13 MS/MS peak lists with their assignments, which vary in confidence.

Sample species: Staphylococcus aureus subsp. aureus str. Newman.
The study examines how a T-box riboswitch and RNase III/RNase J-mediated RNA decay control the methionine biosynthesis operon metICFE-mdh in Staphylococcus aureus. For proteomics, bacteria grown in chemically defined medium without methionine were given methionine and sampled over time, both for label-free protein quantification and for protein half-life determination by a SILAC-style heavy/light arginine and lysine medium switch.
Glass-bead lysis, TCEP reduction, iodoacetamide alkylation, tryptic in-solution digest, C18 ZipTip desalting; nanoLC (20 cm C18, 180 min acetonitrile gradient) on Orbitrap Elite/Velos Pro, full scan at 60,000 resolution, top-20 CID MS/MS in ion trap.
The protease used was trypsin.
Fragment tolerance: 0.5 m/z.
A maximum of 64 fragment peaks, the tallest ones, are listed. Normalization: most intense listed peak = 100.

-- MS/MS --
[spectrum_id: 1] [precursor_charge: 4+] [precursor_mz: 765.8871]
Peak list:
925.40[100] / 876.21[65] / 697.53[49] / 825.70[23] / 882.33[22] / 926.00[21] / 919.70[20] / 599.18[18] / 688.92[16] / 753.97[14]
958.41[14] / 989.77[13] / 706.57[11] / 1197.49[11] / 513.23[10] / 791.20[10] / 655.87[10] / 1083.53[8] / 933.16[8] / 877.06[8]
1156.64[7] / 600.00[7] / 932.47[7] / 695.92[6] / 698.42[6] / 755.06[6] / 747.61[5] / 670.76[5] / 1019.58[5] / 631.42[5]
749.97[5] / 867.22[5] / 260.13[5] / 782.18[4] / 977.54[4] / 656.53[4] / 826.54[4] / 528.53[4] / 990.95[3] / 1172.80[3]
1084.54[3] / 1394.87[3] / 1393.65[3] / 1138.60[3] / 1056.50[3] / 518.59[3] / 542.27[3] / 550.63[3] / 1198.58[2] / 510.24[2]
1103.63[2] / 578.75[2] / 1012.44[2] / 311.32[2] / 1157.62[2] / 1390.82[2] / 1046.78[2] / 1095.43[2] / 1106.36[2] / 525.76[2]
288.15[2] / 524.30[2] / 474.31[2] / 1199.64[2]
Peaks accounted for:
925.40,y25^3+
876.21,y16^2+
697.53,b12-18^2+ or y19^3+
825.70,y15^2+ or y22^3+
882.33,y24^3+
599.18,b10^2+
753.97,b13-18^2+
958.41,y26^3+
989.77,y18^2+
706.57,b12^2+
1197.49,b10
513.23,y14^3+
791.20,y7
655.87,b11^2+
1083.53,b9
1156.64,y10
932.47,y17^2+
1019.58,y9
260.13,a2
1084.54,b9 isotope
1138.60,y10-18
542.27,b9^2+
1198.58,b10 isotope
1103.63,y20^2+
1157.62,y10 isotope
288.15,b2
474.31,b4
Possible identities:
* (+57.02)-MVEGLMHDLNITIPVAIHLDHGSSFEK (0.65)
* anything else (0.35)

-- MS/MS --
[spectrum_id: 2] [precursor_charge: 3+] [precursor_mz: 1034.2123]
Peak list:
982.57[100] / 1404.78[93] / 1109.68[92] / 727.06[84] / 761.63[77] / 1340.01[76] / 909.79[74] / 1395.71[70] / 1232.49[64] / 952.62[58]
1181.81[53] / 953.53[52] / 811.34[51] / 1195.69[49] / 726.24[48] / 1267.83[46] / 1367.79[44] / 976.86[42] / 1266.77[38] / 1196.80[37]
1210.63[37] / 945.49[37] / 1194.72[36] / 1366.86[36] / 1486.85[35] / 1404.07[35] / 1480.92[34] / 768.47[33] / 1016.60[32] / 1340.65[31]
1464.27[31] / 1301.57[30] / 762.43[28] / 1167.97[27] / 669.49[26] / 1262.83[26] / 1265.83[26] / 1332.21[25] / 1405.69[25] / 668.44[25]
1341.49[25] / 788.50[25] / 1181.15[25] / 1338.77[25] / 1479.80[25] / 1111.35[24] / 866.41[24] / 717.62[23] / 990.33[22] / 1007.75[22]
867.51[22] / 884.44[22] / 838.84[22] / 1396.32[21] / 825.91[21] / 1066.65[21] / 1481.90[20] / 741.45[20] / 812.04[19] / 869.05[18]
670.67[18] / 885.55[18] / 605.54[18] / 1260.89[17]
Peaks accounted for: none
Possible identities: no reliable match

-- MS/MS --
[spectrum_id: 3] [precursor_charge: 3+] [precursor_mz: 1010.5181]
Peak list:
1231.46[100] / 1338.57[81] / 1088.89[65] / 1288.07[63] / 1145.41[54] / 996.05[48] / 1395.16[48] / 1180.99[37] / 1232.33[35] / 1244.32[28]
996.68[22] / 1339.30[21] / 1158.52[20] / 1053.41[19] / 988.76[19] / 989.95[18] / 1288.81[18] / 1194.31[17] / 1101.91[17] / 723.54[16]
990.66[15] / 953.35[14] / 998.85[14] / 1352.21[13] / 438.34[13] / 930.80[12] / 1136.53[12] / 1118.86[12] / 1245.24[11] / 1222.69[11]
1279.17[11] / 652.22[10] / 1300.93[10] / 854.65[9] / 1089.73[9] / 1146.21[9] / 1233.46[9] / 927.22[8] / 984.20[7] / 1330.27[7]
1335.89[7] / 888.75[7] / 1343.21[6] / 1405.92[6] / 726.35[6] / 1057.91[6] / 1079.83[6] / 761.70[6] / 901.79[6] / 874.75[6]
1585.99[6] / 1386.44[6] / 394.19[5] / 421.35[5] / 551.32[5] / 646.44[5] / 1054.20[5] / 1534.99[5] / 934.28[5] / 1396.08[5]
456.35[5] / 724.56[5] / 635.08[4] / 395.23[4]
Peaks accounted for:
1231.46,y22^2+
1338.57,y24^2+
1088.89,y19^2+
1288.07,y23^2+
1145.41,y20^2+
1395.16,y25^2+
1180.99,y21^2+
1053.41,y18^2+
988.76,y17^2+
723.54,b7-18
953.35,y16^2+
1136.53,y20-17^2+ or y20-18^2+
652.22,b6-18
854.65,b8
888.75,y15^2+
726.35,y19^3+
551.32,b5-18
646.44,y5
456.35,b4
724.56,b7-18 isotope
Possible identities:
* (+26.02)-TNLTLTAIAEAEKIEATDEDIDKELEK (0.65)
* anything else (0.35)

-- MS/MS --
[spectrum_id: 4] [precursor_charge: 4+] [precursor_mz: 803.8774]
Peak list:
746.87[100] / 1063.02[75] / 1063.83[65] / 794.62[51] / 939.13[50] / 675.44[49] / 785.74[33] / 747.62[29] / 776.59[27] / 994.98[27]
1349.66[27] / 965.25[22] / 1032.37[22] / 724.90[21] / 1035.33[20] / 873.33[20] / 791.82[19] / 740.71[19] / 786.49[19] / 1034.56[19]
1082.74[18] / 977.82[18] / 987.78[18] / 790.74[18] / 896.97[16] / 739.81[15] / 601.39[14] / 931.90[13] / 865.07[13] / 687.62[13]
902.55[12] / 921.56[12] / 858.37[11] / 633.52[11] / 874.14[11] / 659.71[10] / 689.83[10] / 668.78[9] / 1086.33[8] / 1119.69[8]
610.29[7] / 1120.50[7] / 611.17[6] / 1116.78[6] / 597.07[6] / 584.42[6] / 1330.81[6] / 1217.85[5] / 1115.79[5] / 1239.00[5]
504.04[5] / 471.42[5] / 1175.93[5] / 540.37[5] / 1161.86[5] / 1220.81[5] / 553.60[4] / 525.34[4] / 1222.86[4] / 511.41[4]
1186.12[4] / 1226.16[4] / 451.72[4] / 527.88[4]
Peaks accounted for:
939.13,y17^2+
1032.37,y19^2+ or b9-17
873.33,y16^2+ or y8-18
1082.74,y20^2+
931.90,b25^3+
902.55,b8
633.52,y6
668.78,b12^2+
1161.86,b21^2+
525.34,b9^2+
1226.16,b22^2+
451.72,b8^2+
Possible identities:
* (+57.02)-C(+57.02)KEAIDAGFTSVMIDASHSPFEENVATTK (0.30)
* anything else (0.70)

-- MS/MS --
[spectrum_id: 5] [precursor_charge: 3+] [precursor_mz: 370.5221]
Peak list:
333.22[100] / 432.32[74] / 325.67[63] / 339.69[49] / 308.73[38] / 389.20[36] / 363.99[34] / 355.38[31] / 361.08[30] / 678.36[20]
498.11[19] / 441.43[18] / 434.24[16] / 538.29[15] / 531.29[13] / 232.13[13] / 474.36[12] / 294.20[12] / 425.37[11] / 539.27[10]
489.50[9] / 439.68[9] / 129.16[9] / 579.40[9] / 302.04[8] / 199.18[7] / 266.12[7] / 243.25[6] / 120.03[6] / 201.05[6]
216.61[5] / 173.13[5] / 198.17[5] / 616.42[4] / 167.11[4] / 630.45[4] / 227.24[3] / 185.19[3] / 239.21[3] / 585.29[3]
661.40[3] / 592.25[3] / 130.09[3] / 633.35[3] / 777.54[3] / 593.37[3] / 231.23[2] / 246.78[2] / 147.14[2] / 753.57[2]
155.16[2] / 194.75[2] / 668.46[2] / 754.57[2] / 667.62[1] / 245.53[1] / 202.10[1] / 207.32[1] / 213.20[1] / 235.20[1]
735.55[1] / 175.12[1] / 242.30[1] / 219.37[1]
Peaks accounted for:
333.22,y3
432.32,y4
339.69,b5^2+
389.20,b6^2+
678.36,b5
498.11,y8^2+
434.24,y7^2+
531.29,b4
232.13,y2
425.37,y7-18^2+
489.50,y8-18^2+
439.68,b7^2+
579.40,y5
266.12,b4^2+
243.25,b2
120.03,F immonium
216.61,y4^2+
167.11,y3^2+
777.54,b6
Possible identities:
* (+57.02)-GKQC(+57.02)FVTGR (0.80)
* anything else (0.20)

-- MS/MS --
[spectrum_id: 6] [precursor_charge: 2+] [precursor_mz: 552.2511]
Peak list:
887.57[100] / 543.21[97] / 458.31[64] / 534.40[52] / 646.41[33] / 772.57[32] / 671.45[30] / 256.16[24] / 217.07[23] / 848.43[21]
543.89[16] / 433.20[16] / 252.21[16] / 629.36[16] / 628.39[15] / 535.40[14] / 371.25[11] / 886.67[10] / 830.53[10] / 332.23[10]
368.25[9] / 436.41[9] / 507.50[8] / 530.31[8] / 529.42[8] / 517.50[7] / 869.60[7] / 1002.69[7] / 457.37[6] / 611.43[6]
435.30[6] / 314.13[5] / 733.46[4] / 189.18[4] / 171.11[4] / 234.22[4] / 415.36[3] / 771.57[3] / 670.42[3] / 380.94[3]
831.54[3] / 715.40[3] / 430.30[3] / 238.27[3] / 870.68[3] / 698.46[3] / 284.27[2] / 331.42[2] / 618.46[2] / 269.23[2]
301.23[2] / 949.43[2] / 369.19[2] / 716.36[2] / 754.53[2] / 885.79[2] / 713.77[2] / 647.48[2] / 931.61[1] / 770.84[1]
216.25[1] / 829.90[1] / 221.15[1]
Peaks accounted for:
887.57,y8
543.21,precursor-18^2+
458.31,y4
646.41,b6
772.57,y7
671.45,y6
256.16,y2
217.07,b2
848.43,b8
433.20,b4
629.36,b6-17
628.39,b6-18
371.25,y3
830.53,b8-18
332.23,b3
530.31,b5-17
529.42,b5-18
869.60,y8-18
1002.69,y9
314.13,b3-18
733.46,b7
189.18,a2
415.36,b4-18
715.40,b7-18
238.27,y2-18
870.68,y8-18 isotope
618.46,a6
949.43,b9
754.53,y7-18
647.48,b6 isotope
Possible identities:
* TDDTNVSDTK(+8.01) (0.99)
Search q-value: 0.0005

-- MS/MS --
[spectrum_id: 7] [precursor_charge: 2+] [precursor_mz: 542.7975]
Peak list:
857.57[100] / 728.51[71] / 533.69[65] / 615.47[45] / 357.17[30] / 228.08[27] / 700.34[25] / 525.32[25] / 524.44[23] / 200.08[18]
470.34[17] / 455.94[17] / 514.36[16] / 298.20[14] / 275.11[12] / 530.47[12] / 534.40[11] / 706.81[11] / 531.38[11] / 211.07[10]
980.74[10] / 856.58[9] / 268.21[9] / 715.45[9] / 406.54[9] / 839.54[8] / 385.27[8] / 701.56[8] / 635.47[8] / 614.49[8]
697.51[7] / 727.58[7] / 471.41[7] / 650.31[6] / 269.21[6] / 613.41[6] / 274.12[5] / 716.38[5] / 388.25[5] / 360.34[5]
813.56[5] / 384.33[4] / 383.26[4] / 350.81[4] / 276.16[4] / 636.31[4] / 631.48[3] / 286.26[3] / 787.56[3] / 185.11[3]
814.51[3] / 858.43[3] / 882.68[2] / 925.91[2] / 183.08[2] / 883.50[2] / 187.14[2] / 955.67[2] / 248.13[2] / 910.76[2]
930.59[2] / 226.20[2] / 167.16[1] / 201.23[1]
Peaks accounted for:
857.57,y7
728.51,y6
533.69,precursor-18^2+
615.47,y5
357.17,b3
228.08,b2
700.34,b6
200.08,a2
470.34,b4
514.36,y4
298.20,y2
211.07,b2-17
839.54,y7-18
385.27,y3
471.41,b4 isotope
787.56,b7
185.11,y1
858.43,y7 isotope
167.16,y1-18
Possible identities:
* NLELTESIR(+10.01) (0.99)
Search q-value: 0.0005

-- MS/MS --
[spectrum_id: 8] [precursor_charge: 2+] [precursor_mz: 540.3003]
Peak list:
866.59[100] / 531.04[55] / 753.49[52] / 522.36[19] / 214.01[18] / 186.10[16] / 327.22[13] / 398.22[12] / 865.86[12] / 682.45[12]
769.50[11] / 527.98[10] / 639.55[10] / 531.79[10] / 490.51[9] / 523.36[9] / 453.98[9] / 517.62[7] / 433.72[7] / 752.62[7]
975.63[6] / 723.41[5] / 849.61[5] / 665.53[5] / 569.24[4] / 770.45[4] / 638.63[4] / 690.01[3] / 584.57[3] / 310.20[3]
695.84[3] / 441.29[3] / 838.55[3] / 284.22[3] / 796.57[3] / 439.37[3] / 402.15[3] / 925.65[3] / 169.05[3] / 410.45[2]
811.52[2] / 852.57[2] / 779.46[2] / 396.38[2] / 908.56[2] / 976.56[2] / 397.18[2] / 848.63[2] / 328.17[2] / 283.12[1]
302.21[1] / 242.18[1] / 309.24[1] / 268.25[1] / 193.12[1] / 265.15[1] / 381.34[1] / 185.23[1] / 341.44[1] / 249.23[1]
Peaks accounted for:
866.59,y7
531.04,precursor-18^2+
753.49,y6
214.01,b2
186.10,a2
327.22,b3
398.22,y3
682.45,b6
639.55,y5
433.72,y7^2+
849.61,y7-17
665.53,b6-17
569.24,b5
310.20,b3-17
441.29,b4
284.22,y2
796.57,b7
925.65,b8
779.46,b7-17
Possible identities:
* NVINQINEK(+8.01) (0.50)
* NVINQLNEK(+8.01) (0.50)

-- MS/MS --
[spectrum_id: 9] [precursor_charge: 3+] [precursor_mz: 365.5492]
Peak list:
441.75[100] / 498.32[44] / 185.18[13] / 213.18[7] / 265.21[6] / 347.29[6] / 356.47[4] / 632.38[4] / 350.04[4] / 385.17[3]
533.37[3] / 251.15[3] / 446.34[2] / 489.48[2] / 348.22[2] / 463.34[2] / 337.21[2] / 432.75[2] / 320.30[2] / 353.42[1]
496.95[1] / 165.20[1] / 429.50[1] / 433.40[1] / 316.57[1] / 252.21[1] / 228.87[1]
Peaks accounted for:
441.75,y7^2+
498.32,y8^2+
185.18,y1
213.18,b2
632.38,y5
385.17,y6^2+
533.37,y4
446.34,y3
489.48,y8-18^2+
463.34,b4
Possible identities:
* VLIHVSNFR(+10.01) (0.99)
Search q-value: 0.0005

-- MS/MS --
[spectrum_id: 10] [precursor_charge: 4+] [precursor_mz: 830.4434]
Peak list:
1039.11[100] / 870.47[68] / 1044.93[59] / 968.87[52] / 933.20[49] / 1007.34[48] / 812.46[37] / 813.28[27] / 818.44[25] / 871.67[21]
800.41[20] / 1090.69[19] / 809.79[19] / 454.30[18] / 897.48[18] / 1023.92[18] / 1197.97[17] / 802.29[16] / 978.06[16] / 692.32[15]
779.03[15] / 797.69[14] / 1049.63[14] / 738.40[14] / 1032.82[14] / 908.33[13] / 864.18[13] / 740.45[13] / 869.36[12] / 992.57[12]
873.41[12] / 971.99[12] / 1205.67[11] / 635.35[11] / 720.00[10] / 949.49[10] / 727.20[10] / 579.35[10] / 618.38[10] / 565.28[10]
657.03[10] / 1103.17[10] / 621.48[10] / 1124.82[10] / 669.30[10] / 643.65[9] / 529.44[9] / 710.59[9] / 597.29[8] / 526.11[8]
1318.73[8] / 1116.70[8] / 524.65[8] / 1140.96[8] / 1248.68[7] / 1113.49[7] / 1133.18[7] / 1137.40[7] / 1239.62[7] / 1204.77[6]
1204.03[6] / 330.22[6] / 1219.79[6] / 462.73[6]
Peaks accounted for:
870.47,y24^3+
1044.93,y29^3+
968.87,y18^2+
933.20,y17^2+
1007.34,y28^3+
897.48,y16^2+
1197.97,y22^2+
978.06,y27^3+
797.69,y14^2+ or b16-18^2+
1032.82,y19^2+
740.45,y13^2+
579.35,b6-18
710.59,b7
597.29,b6
1140.96,y21^2+
Possible identities:
* SVISPIIITNTDQAASINIYDENAVIKGETK picked at isotope +1 (0.85)
* SVISPIIITNTDQAASIN(+0.98)IYDENAVIKGETK (0.05)
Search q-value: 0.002

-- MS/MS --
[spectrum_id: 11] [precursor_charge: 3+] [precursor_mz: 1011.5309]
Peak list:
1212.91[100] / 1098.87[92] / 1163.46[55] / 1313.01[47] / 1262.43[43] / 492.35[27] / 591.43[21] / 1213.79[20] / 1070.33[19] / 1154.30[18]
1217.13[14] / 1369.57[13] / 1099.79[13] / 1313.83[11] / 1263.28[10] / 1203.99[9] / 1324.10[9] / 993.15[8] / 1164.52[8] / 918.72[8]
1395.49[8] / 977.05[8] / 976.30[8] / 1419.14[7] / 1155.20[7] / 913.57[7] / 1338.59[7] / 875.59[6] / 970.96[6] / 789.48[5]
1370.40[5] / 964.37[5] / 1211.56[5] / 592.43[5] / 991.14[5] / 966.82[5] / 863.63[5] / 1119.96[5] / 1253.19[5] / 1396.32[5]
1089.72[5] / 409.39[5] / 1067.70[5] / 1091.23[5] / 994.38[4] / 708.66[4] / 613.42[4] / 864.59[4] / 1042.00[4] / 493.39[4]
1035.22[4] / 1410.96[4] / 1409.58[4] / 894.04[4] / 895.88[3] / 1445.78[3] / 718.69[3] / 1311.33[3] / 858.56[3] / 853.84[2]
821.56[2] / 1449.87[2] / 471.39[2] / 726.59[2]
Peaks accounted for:
1212.91,y23^2+
1098.87,y21^2+
1163.46,y22^2+
1313.01,y25^2+
1262.43,y24^2+
492.35,b5-18
591.43,b6-18
1070.33,y20^2+
1154.30,b22^2+ or y22-18^2+
1369.57,y26^2+
1203.99,y23-18^2+ or y23-17^2+
918.72,y17^2+
1395.49,b27^2+
789.48,y15^2+
592.43,b6-18 isotope
863.63,y8
409.39,b4
613.42,y6
493.39,b5-18 isotope
471.39,y4
726.59,y7
Possible identities:
* (+26.02)-IGVLTVVEGSTDEEAARDVAMHIAAINPK (0.80)
* anything else (0.20)

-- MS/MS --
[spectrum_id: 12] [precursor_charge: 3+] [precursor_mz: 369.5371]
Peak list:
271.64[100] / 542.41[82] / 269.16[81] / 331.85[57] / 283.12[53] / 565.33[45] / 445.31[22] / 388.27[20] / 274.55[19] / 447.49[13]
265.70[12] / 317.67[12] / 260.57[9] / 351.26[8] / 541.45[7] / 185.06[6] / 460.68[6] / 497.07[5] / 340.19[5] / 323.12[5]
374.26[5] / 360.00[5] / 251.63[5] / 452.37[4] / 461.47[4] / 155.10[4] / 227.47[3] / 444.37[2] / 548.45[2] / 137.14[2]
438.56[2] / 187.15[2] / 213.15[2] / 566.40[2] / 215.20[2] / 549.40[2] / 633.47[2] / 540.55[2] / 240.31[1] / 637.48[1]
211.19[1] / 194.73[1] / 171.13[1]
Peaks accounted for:
271.64,y4^2+
542.41,y4
331.85,b6^2+
283.12,b5^2+
565.33,b5
445.31,y3
388.27,b7^2+
274.55,b5-18^2+ or b5-17^2+
185.06,y1
187.15,b2
566.40,b5 isotope
Possible identities:
* GEHQLPLFR(+10.01) (0.99)
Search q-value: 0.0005

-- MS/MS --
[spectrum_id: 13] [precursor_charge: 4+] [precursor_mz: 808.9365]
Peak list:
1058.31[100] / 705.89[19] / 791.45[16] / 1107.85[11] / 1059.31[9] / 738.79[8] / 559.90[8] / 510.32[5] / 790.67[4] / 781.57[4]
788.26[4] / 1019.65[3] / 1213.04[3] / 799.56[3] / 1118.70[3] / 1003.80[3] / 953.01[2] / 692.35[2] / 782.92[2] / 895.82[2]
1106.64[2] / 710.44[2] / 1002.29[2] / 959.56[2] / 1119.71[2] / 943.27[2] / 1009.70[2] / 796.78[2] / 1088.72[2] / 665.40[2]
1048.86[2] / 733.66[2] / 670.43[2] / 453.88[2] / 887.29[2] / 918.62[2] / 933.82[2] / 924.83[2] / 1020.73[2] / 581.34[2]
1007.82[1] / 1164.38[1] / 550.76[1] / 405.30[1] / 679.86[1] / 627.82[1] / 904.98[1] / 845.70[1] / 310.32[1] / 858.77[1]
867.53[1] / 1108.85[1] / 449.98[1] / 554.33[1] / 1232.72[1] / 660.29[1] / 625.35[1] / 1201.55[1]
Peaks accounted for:
1058.31,y19^2+
705.89,y19^3+
791.45,b8-18
1107.85,y20^2+
738.79,y20^3+ or b7
559.90,b11^2+
510.32,b10^2+
781.57,a8
1019.65,b10
1213.04,y22^2+
1118.70,b11
953.01,y17^2+
895.82,y16^2+
710.44,a7
1119.71,b11 isotope
1020.73,b10 isotope
Possible identities:
* GHMVEPSAPLVPIDDDTLLWINSGVATLK(+8.01)K(+8.01) (0.90)
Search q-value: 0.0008